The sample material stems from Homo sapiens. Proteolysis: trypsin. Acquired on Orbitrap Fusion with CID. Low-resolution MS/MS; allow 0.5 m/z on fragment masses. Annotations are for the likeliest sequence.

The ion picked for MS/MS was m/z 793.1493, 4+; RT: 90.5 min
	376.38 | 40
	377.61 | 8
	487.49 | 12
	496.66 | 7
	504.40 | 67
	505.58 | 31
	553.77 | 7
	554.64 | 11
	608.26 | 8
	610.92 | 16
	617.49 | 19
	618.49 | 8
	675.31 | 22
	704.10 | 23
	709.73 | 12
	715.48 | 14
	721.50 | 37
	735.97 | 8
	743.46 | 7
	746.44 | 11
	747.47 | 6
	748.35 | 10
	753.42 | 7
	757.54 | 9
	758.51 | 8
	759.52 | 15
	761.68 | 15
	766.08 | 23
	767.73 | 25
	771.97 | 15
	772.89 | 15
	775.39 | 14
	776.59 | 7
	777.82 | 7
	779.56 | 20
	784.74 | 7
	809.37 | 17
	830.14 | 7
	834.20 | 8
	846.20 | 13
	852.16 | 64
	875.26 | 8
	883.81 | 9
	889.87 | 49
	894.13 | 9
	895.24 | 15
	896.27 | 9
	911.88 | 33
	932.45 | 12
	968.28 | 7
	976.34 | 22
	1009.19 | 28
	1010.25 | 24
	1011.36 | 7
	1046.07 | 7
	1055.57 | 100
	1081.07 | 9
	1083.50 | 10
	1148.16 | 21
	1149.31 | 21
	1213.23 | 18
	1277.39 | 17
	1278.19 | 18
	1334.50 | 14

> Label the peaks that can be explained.
376.38 is y1 +K(tmt), 504.40 is y2 +Q, 617.49 is y3 +L, 746.44 is y4 +E, 875.26 is y5 +E, 911.88 is y11^2, 608.26 is y11^3, 976.34 is y12^2 +E, 1081.07 is y14^2 +PL, 721.50 is y14^3, 895.24 is b5, 553.77 is b7^2 +NP, 1083.50 is b14^2, 1148.16 is b15^2 +E, 1277.39 is b17^2 +EE, 748.35 is b4-18, 1046.07 is b13-18^2, 505.58 is y2 isotope, 618.49 is y3 isotope, 747.47 is y4 isotope, 896.27 is b5 isotope

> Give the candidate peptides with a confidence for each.
(tmt)-C(cam)FQTENPLEC(cam)QDK(tmt)GEEELQK(tmt)
Reliability: 99%

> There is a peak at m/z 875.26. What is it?
m/z 875.26: y5, the last 5 residues (EELQK), charge 1+.